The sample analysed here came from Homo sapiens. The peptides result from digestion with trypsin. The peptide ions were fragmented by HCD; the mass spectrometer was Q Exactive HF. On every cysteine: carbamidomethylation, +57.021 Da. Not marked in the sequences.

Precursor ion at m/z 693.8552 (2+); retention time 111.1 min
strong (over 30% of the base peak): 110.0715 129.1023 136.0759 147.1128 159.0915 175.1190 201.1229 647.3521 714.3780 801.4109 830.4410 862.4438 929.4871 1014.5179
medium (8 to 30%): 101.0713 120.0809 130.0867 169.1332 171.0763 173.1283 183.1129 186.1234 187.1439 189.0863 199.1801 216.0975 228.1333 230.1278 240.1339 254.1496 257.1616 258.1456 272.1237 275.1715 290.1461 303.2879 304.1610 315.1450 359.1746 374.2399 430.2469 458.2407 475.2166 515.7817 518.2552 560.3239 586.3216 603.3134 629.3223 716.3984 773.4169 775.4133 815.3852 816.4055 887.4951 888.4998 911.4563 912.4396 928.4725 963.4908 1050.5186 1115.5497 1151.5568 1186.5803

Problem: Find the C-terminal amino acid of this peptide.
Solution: Residue: arginine (R).

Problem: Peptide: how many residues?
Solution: The peptide is 12 residues long.

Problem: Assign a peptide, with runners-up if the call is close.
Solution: ISAWQSPVLDDR
Estimated confidence: firm

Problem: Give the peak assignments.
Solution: 101.0713 = imm Q | 159.0915 = imm W | 173.1283 = a2 | 175.1190 = y1 | 183.1129 = b2-H2O | 201.1229 = b2 | 254.1496 = b3-H2O | 290.1461 = y2 | 430.2469 = a4 | 458.2407 = b4 | 518.2552 = y4 | 714.3780 = y6 | 801.4109 = y7 | 911.4563 = y8-H2O | 912.4396 = y8-NH3 | 1115.5497 = y9 | 1186.5803 = y10
Probable second peptide in the scan: KPTEFIGGVTSTSQSWVQK, charge 3, m/z 694.03; its peaks: 147.1128 = y1 | 275.1715 = y2 | 374.2399 = y3 | 603.3134 = b5 | 647.3521 = y5 | 716.3984 = b6 | 773.4169 = b7 | 775.4133 = y6 | 830.4410 = b8 | 862.4438 = y7 | 963.4908 = y8 | 1050.5186 = y9